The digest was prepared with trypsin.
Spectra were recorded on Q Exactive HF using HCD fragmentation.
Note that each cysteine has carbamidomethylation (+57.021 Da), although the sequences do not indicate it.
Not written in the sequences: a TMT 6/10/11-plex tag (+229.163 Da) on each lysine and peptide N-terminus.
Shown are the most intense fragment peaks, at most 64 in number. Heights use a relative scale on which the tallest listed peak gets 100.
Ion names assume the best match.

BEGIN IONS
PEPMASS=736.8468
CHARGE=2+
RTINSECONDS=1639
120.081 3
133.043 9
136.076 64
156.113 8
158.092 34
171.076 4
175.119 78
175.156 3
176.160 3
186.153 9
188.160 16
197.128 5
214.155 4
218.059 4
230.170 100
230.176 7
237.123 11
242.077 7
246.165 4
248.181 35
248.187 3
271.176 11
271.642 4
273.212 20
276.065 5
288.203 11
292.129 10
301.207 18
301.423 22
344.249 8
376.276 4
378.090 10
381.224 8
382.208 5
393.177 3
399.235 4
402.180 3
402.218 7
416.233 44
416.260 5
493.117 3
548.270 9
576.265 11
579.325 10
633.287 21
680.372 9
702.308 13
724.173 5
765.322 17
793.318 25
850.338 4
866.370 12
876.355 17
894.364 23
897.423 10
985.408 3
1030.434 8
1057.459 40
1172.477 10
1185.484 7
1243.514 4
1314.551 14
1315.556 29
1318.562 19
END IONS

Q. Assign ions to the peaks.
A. y1+ +R at 175.119, y2+ +L at 288.203, y3+ +Q at 416.260, y4+ +Y at 579.325, y5+ +T at 680.372, y7+ +GC at 897.423, y8+ +C at 1057.459, y9+ +D at 1172.477, b1+ +A at 301.207, b2+ +D at 416.233, b3+ +C at 576.265, b4+ +G at 633.287, b5+ +C at 793.318, b6+ +T at 894.364, b8+ +YQ at 1185.484, y1-NH3+ at 158.092, y2-NH3+ at 271.176, y3-NH3+ at 399.235, b6-H2O+ at 876.355, a1+ at 273.212, a3+ at 548.270, a5+ at 765.322, a6+ at 866.370, int(CG) at 218.059, int(DC) at 276.065, int(YQ) at 292.129, int(CGC) at 378.090, int(TYQ) at 393.177, int(DCGC) at 493.117, imm(C(cam)) at 133.043, imm(Y) at 136.076, whole tag at 230.170

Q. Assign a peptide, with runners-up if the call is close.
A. ADCGCTYQLR
Estimated confidence: 99%

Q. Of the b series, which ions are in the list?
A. b1, b2, b3, b4, b5, b6 and b8.

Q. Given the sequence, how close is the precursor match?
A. The error is +2.7 ppm, given a calculated m/z of 736.8448.